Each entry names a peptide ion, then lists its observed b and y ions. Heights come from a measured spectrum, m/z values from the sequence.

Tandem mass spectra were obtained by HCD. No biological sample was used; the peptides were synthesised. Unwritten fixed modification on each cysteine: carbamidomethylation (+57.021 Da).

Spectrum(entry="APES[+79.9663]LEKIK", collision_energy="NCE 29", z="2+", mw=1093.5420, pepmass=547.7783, mzs=np.array([147.113, 169.097, 260.197, 298.140, 388.292, 512.260, 630.419, 797.417, 835.360, 926.459, 948.444]), intensities=np.array([42, 17, 20, 10, 10, 100, 8, 12, 4, 7, 11]), annotation=["y1", "b2", "y2", "b3", "y3", "y8++", "y5", "y6", "b7", "y7", "b8"])

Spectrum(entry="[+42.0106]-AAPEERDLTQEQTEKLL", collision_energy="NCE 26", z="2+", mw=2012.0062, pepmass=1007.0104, mzs=np.array([185.092, 245.186, 373.281, 502.324, 603.371, 641.799, 696.331, 705.828, 731.430, 737.399, 756.352, 801.920, 811.358, 820.874, 860.472, 884.921, 914.968, 924.442, 941.463, 950.487, 988.531, 1025.490, 1089.579, 1153.548, 1202.663, 1282.591, 1410.650, 1511.697, 1640.740]), intensities=np.array([1, 2, 14, 4, 4, 2, 2, 1, 3, 3, 6, 4, 7, 1, 3, 3, 12, 8, 100, 11, 2, 9, 2, 10, 3, 10, 8, 5, 10]), annotation=["b2", "y2", "y3", "y4", "y5", "b11++", "b6", "b12++", "y6", "y12++", "b13++", "y13++", "b7", "b14++", "y7", "b15++", "y15++", "b8", "b16++", "y16++", "y8", "b9", "y9", "b10", "y10", "b11", "b12", "b13", "b14"])

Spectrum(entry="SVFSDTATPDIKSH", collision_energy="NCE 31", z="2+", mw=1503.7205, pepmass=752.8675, mzs=np.array([156.077, 187.108, 243.109, 334.176, 371.204, 421.208, 484.288, 542.767, 586.283, 599.315, 637.283, 659.817, 696.367, 709.352, 797.415, 868.452, 969.500, 1084.527, 1171.559, 1318.627, 1349.658]), intensities=np.array([69, 46, 27, 21, 30, 7, 20, 4, 14, 7, 9, 35, 100, 5, 47, 30, 30, 20, 34, 19, 5]), annotation=["y1", "b2", "y2", "b3", "y3", "b4", "y4", "y10++", "y11++", "y5", "b6", "y12++", "y6", "y13++", "y7", "y8", "y9", "y10", "y11", "y12", "b13"])

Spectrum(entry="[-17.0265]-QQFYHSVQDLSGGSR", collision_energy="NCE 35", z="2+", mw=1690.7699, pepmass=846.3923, mzs=np.array([175.119, 240.098, 319.172, 376.194, 387.166, 463.226, 571.781, 576.310, 653.313, 687.289, 691.337, 774.321, 819.396, 873.389, 918.464, 1005.496, 1116.474, 1142.555, 1305.618]), intensities=np.array([15, 23, 3, 15, 48, 14, 26, 46, 7, 25, 20, 18, 35, 6, 40, 100, 9, 38, 7]), annotation=["y1", "b2", "y3", "y4", "b3", "y5", "y11++", "y6", "y12++", "b5", "y7", "b6", "y8", "b7", "y9", "y10", "b9", "y11", "y12"])

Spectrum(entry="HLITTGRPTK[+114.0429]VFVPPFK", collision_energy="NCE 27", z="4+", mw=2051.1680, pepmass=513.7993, mzs=np.array([147.113, 244.647, 251.150, 294.181, 364.234, 390.230, 391.234, 407.235, 425.248, 440.258, 465.282, 488.287, 489.280, 522.303, 554.654, 587.005, 587.355, 588.842, 601.349, 610.349, 659.883, 733.417, 734.424, 743.930, 782.952, 794.454, 833.492, 844.978]), intensities=np.array([4, 12, 15, 3, 5, 2, 10, 4, 1, 8, 1, 100, 38, 7, 2, 1, 19, 1, 2, 16, 20, 11, 23, 1, 4, 2, 4, 1]), annotation=["y1", "y4++", "b2", "y2", "b3", "b7++", "y3", "b10+++", "y10+++", "b11+++", "b4", "y4", "b9++", "b13+++", "b14+++", "b15+++", "y5", "y9++", "y15+++", "b10++", "b11++", "b12++", "y6", "y12++", "b13++", "y13++", "y7", "y14++"])

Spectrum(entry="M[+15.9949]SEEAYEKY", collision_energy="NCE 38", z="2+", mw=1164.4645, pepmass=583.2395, mzs=np.array([182.081, 235.075, 301.645, 310.176, 364.117, 439.219, 493.160, 564.197, 602.282, 673.319, 802.362, 931.404, 1018.436]), intensities=np.array([22, 53, 2, 100, 22, 30, 12, 7, 22, 20, 11, 5, 5]), annotation=["y1", "b2", "y4++", "y2", "b3", "y3", "b4", "b5", "y4", "y5", "y6", "y7", "y8"])

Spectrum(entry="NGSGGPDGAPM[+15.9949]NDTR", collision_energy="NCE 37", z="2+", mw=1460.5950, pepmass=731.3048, mzs=np.array([172.072, 175.119, 259.104, 276.167, 373.147, 391.194, 505.237, 545.235, 573.746, 652.272, 749.325, 820.362, 877.383, 992.410, 1089.463, 1146.484, 1203.506]), intensities=np.array([17, 8, 7, 32, 3, 5, 8, 12, 4, 3, 100, 10, 30, 11, 14, 5, 9]), annotation=["b2", "y1", "b3", "y2", "b5", "y3", "y4", "y10++", "y11++", "y5", "y6", "y7", "y8", "y9", "y10", "y11", "y12"])

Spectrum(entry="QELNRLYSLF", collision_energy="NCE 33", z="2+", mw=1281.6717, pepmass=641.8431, mzs=np.array([166.086, 258.108, 279.170, 371.193, 502.762, 641.337, 642.350, 754.421, 912.494, 917.484, 1004.516, 1025.578, 1117.600]), intensities=np.array([100, 8, 18, 7, 11, 37, 31, 14, 19, 18, 40, 35, 14]), annotation=["y1", "b2", "y2", "b3", "b8++", "b5", "y5", "b6", "y7", "b7", "b8", "y8", "b9"])

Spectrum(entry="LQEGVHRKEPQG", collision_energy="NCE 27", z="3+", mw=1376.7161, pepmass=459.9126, mzs=np.array([204.098, 242.150, 301.151, 426.228, 475.762, 504.273, 568.794, 632.823, 851.448, 1007.538]), intensities=np.array([2, 18, 12, 3, 3, 19, 100, 56, 3, 2]), annotation=["y2", "b2", "y3", "y7++", "y8++", "y9++", "y10++", "y11++", "y7", "y9"])

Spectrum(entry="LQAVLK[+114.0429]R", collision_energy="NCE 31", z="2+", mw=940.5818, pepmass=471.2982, mzs=np.array([175.119, 242.150, 313.187, 414.756, 417.257, 530.341, 629.409, 700.446, 828.505]), intensities=np.array([7, 25, 10, 1, 8, 25, 36, 100, 7]), annotation=["y1", "b2", "b3", "y6++", "y2", "y3", "y4", "y5", "y6"])

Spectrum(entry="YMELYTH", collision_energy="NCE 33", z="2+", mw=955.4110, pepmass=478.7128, mzs=np.array([156.077, 257.124, 295.111, 397.181, 420.188, 424.154, 533.272, 537.238, 662.314, 793.355]), intensities=np.array([100, 72, 15, 2, 34, 6, 22, 2, 43, 22]), annotation=["y1", "y2", "b2", "y6++", "y3", "b3", "y4", "b4", "y5", "y6"])

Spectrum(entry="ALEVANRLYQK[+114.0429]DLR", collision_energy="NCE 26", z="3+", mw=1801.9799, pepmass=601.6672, mzs=np.array([185.128, 288.203, 314.171, 377.714, 413.239, 603.341, 645.368, 660.363, 695.881, 745.415, 758.399, 773.426, 809.937, 866.479, 867.505, 936.490]), intensities=np.array([20, 12, 10, 2, 2, 1, 2, 8, 36, 42, 2, 3, 100, 3, 2, 2]), annotation=["b2", "y2", "b3", "b7++", "b4", "y8++", "y4", "y9++", "y10++", "y11++", "b12++", "y5", "y12++", "y13++", "b8", "y6"])

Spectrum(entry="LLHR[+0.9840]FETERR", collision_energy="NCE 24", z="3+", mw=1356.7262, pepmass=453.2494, mzs=np.array([166.114, 175.119, 227.175, 281.159, 331.220, 345.680, 364.234, 419.214, 497.757, 566.286, 622.828]), intensities=np.array([7, 3, 11, 8, 3, 1, 9, 13, 23, 100, 17]), annotation=["y2++", "y1", "b2", "y4++", "y2", "y5++", "b3", "y6++", "y7++", "y8++", "y9++"])

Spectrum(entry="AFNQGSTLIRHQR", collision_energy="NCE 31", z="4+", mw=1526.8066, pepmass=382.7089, mzs=np.array([175.119, 219.113, 220.622, 274.840, 298.672, 303.178, 333.156, 355.214, 409.219, 411.756, 440.236, 462.280, 505.796, 534.307, 596.338, 598.336, 655.358, 709.422]), intensities=np.array([100, 19, 3, 4, 8, 12, 8, 57, 7, 59, 20, 71, 43, 70, 15, 14, 8, 11]), annotation=["y1", "b2", "y3++", "y6+++", "y4++", "y2", "b3", "y5++", "b11+++", "y6++", "y3", "y7++", "y8++", "y9++", "y4", "y10++", "y11++", "y5"])